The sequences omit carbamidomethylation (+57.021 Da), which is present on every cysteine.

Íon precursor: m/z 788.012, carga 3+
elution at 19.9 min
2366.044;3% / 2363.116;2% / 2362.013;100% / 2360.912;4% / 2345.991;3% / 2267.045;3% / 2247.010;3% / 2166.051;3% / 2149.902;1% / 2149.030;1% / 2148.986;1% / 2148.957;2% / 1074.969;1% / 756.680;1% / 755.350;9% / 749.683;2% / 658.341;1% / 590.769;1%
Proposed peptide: NVS[+79.9663]QES[+79.9663]LETKEEKPEETPK, probability 0.35; alternatively NVS[+79.9663]QESLETKEEKPEET[+79.9663]PK, probability 0.10; alternatively NVSQES[+79.9663]LETKEEKPEET[+79.9663]PK, probability 0.10
Precursor neutral mass: 2361.014 Da
Peak identities, assuming the first:
- 2362.01: p
- 755.35: p-H3PO4+++
- 1074.97: y17++
- 658.34: y11++

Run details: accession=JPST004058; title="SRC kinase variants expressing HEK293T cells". The origin of the sample is Homo sapiens. Sample details: strain: HEK293T; material: cell lysate; extract: TiO2 phosphopeptide enrichment; genotype: GFP only (control). The proteins had been digested by trypsin.